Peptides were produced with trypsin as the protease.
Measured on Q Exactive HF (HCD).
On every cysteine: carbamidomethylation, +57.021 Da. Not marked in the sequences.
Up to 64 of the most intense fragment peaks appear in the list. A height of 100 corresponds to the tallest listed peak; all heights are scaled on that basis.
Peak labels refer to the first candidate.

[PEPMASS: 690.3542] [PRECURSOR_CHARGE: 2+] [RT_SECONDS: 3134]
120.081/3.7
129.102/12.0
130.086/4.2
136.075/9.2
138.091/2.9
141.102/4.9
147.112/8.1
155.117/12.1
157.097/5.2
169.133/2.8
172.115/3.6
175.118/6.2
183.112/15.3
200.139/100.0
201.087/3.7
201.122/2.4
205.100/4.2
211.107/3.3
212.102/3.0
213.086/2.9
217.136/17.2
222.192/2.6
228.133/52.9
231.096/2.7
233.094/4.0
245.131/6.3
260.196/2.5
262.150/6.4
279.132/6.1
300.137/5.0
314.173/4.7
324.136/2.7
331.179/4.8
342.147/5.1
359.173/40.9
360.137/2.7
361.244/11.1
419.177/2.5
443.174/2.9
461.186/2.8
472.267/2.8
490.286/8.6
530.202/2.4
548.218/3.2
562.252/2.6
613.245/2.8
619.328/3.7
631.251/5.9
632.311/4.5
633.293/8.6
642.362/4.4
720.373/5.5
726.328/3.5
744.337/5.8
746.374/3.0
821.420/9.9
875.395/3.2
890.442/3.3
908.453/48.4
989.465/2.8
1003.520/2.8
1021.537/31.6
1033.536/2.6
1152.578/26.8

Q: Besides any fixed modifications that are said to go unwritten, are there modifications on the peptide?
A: No, none.

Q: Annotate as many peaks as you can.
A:
| m/z | ion |
|---|---|
| 129.102 | y1-H2O |
| 130.086 | y1-NH3 |
| 147.112 | y1 |
| 183.112 | internal IS-H2O |
| 200.139 | a2 |
| 201.122 | internal IS |
| 211.107 | b2-NH3 |
| 213.086 | internal TE-H2O |
| 217.136 | internal LM-CO |
| 228.133 | b2 |
| 231.096 | internal TE |
| 245.131 | internal LM |
| 260.196 | y2 |
| 331.179 | a3 |
| 342.147 | b3-NH3 |
| 359.173 | b3 |
| 360.137 | internal TEE |
| 361.244 | y3 |
| 419.177 | internal STTE |
| 461.186 | internal TTEE |
| 490.286 | y4 |
| 619.328 | y5 |
| 720.373 | y6 |
| 821.420 | y7 |
| 908.453 | y8 |
| 1003.520 | y9-H2O |
| 1021.537 | y9 |
| 1152.578 | y10 |

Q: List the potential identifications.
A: NLMISTTEETIK
Estimated probability: 0.99